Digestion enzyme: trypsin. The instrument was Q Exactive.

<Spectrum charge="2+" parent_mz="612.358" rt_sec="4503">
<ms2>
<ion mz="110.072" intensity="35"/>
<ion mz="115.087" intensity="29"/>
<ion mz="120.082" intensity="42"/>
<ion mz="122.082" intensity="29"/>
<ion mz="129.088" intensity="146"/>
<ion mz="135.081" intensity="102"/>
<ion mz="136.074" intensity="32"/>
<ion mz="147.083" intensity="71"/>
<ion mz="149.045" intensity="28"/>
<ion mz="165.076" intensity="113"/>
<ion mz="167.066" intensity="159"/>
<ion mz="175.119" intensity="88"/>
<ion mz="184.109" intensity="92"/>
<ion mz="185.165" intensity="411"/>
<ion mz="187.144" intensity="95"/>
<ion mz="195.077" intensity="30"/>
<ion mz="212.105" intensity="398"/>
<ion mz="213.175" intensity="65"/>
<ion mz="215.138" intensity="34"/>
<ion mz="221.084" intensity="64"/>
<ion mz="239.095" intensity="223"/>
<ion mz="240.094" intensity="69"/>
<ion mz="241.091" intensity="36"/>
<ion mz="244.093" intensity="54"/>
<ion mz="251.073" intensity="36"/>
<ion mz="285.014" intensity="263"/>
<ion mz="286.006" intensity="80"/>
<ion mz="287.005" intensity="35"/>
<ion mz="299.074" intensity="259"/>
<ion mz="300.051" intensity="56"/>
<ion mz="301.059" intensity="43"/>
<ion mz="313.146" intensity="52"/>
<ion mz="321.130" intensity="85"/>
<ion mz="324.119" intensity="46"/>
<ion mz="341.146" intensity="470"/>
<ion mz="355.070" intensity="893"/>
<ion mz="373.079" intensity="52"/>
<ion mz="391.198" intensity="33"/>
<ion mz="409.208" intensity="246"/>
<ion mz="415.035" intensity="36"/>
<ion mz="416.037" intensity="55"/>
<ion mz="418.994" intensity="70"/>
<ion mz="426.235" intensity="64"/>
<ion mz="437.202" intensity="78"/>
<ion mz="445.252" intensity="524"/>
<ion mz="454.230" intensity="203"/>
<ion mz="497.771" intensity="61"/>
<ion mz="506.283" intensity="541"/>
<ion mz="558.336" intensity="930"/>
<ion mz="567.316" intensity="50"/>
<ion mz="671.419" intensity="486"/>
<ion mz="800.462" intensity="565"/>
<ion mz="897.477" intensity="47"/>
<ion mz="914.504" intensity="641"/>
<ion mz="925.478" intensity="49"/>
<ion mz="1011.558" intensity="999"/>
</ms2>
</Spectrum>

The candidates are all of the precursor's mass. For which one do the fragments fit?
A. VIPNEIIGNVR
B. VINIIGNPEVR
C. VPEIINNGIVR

VIPNEIIGNVR, candidate A.

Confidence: 99%
Explained peaks: y1 (175.119) | y4 (445.252) | y5 (558.336) | y6 (671.419) | y7 (800.462) | y8 (914.504) | y9 (1011.558) | y9^2 (506.283) | y8-17 (897.477) | y9-17^2 (497.771) | a2 (185.165) | int PN-28 (184.109) | int PN (212.105) | int NE (244.093) | int PNE (341.146) | int IPNE (454.230) | int PNEII (567.316)